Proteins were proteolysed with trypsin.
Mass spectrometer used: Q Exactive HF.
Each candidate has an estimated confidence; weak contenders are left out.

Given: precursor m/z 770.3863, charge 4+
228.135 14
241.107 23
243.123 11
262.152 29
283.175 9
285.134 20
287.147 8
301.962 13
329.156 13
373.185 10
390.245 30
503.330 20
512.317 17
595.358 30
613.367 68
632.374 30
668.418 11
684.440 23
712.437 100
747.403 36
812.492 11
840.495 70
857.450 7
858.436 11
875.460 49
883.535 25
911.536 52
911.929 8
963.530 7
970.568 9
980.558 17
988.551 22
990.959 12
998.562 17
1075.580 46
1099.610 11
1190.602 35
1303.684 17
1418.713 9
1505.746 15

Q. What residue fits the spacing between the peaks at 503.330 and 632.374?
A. The distance between the peaks is 129.044, which fits the residue mass of glutamate (E), 129.043.

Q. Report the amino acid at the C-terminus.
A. Arginine, i.e. R.

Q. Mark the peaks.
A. 228.135 (int. VQ), 262.152 (y2), 390.245 (y3), 503.330 (y4), 512.317 (b4), 595.358 (b5-H2O), 613.367 (b5), 632.374 (y5), 684.440 (a6), 712.437 (b6), 747.403 (y6), 840.495 (b7), 857.450 (y7-H2O), 858.436 (y7-NH3), 875.460 (y7), 883.535 (a8), 911.536 (b8), 970.568 (a9), 980.558 (b9-H2O), 988.551 (y8), 998.562 (b9), 1075.580 (y9), 1099.610 (b10), 1190.602 (y10), 1303.684 (y11), 1418.713 (y12), 1505.746 (y13)

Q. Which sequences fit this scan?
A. IRELTVQASTGTNSDSDLDSIQDEIKSR
How sure: almost certain, 98%
Could also be: none

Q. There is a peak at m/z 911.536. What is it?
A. m/z 911.536 is labelled b8, which refers to the first 8 residues (IRELTVQA), charge 1+.